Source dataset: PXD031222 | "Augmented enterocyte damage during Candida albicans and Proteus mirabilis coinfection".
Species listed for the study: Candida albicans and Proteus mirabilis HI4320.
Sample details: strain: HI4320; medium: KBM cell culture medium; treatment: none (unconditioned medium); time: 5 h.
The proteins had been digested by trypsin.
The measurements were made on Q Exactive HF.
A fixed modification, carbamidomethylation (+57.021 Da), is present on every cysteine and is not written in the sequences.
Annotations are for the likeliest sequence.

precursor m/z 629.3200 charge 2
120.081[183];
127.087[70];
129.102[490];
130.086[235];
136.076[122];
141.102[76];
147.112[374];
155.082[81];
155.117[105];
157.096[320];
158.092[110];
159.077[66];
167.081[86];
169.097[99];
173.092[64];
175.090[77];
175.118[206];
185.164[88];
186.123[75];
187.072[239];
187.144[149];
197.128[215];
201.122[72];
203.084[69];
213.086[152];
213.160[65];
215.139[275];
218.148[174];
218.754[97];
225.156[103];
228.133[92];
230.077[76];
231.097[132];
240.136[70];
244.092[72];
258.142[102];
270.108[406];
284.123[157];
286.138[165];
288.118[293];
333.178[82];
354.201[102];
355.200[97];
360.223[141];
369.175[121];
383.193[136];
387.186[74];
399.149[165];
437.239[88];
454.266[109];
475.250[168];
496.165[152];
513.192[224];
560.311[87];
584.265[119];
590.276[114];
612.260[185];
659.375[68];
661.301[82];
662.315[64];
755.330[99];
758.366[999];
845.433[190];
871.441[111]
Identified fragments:
* 147.112 = y1
* 360.223 = y3
* 475.250 = y4
* 590.276 = y5
* 758.366 = y7
* 871.441 = y8
* 157.096 = b2
* 286.138 = b3
* 387.186 = b4
* 130.086 = y1-NH3
* 369.175 = b4-H2O
* 129.102 = a2
* 258.142 = a3
* 270.108 = int GET-H2O
* 284.123 = int PAD
* 288.118 = int GET
* 399.149 = int PADD
* 513.192 = int PADDN
* 612.260 = int PADDNV
Proposed sequence: VGETLPADDNVK (confident)
Modifications: none
Intensity explained: 49%
Species: Proteus mirabilis
Precursor neutral mass: 1256.625 Da
Order not shown by the fragments: V1-G2, P6-A7, N10-V11